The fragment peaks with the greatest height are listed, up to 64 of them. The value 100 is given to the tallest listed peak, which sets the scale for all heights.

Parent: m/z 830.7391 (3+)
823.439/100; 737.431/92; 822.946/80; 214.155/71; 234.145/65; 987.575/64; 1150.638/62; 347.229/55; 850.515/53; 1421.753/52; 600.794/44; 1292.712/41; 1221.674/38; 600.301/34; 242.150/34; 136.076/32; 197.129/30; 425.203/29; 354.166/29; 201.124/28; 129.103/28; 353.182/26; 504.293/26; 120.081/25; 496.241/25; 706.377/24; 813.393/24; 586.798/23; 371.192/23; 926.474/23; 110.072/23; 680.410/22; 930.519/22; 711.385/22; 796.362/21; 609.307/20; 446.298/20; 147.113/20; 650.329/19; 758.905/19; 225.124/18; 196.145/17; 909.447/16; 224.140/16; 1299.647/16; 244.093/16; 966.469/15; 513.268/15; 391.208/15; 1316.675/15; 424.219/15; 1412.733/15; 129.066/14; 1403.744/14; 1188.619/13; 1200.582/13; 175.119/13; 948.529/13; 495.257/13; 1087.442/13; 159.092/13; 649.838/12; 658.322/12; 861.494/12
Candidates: {"LNIHVGNISLVDQFEWDM(+15.99)SEK": "toss-up, 60%", "anything else": "toss-up, 40%"}
Precursor neutral mass: 2489.195 Da
Peak annotations: 110.07 [imm(H)]; 120.08 [imm(F)]; 129.10 [y1-H2O]; 147.11 [y1]; 159.09 [imm(W)]; 861.49 [b8]; 930.52 [b9-H2O]; 948.53 [b9]; 1087.44 [y8]

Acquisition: Sample details: material: SDS-PAGE gel band of immunoprecipitate; treatment: immunoprecipitation with monoclonal antibody; extract: antibody pull-down, in-gel digest. The digest was prepared with trypsin. Peptides were fragmented with HCD.